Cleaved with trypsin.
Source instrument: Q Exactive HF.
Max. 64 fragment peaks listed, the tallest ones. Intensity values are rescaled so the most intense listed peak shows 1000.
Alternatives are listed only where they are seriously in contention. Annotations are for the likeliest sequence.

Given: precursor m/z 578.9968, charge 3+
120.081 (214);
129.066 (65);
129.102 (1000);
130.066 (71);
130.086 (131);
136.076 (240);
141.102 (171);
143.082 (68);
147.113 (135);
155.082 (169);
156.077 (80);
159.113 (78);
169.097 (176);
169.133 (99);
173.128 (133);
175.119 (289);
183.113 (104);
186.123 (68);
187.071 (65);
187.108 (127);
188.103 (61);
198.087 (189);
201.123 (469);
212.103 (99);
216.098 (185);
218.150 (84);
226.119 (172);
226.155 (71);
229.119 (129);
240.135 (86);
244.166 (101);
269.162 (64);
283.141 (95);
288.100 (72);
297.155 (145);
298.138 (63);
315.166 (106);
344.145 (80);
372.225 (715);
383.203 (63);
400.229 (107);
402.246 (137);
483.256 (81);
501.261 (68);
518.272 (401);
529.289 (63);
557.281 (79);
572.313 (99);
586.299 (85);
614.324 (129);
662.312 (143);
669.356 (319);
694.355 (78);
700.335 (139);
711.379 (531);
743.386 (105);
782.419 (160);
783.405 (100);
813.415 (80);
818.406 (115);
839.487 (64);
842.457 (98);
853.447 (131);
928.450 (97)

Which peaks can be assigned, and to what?
y1-H2O 129.102, y4 372.225, b2 201.123, y7 669.356, internal PGA 226.119, y1 147.113, a2 173.128, y1-NH3 130.086, b2-H2O 183.113, y8 783.405, y6 572.313, internal NPA 283.141, y2 218.150, y5-H2O 483.256, y5 501.261, b8 839.487, internal PAE 298.138, y8-H2O++ 383.203

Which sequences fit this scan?
#1 ISVKKEPGLNPAEPGAK (prob. 99%)
Further peaks fit a co-eluting peptide: SSMAAPPDNLR (2+, m/z 579.78): y1 175.119, y3 402.246, y5 614.324, y6 711.379, y7 782.419, y8 853.447